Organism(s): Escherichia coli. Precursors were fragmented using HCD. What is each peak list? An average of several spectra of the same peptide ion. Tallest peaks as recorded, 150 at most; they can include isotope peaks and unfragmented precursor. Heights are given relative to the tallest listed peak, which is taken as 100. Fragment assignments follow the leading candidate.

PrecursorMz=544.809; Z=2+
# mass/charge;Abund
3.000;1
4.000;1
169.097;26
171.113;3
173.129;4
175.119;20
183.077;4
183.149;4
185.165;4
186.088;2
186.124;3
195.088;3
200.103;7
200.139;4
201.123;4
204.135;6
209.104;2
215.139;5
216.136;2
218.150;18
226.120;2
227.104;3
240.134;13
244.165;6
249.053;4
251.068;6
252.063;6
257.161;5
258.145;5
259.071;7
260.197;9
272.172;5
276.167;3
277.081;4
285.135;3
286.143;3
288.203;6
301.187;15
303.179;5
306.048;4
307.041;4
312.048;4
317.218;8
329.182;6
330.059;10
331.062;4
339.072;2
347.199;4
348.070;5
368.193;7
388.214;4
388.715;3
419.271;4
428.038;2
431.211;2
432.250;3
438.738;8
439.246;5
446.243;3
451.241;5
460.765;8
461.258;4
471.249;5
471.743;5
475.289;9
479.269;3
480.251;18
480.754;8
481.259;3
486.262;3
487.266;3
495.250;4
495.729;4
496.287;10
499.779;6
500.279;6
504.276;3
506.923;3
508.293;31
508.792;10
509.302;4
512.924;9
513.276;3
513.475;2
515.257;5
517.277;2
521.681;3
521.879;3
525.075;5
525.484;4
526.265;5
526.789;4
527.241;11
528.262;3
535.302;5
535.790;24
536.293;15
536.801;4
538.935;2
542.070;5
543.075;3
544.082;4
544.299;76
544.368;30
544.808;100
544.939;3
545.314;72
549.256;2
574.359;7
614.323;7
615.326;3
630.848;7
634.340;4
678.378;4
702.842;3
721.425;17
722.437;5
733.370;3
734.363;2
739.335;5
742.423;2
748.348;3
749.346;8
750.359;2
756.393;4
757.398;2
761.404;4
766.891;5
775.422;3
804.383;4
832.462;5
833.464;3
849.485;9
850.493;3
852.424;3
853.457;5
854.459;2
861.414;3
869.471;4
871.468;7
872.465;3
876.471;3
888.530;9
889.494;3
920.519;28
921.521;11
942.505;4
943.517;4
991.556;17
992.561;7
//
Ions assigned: 544.808 prec++; 545.314 prec++ 13C; 920.519 y(8)+; 169.097 b(2)+; 218.150 y(2)+; 721.425 y(6)+; 991.556 y(9)+; 240.134 b(3)+; 921.521 y(8)+ 13C; 496.287 y(9)++; 849.485 y(7)+; 475.289 y(4)+; 460.765 y(8)++; 368.193 b(4)+; 871.468 b(8)+; 574.359 y(5)+; 992.561 y(9)+ 13C; 614.323 b(6)+; 329.182 y(3)-H2O+; 853.457 b(8)-H2O+; 515.257 b(5)+; 832.462 y(7)-NH3+; 722.437 y(6)+ 13C; 201.123 y(2)-NH3+; 942.505 b(9)+; 200.139 y(2)-H2O+; 943.517 b(9)+ 13C; 504.276 int(FVKE); 872.465 b(8)+ 13C; 615.326 b(6)+ 13C; 487.266 a(5)+; 850.493 y(7)+ 13C; 446.243 int(AQFV); 833.464 y(7)-NH3+ 13C; 742.423 b(7)+; 854.459 b(8)-H2O+ 13C
Putative peptide: PAAQFVKEAK
Assignment confidence: 0.99
PTMs: none | Cleavages seen: 9 of 9 | Protein: Phosphocarrier protein HPr (ptsH, P0AA04) | Protein's organism: Escherichia coli | Order not shown by the fragments: none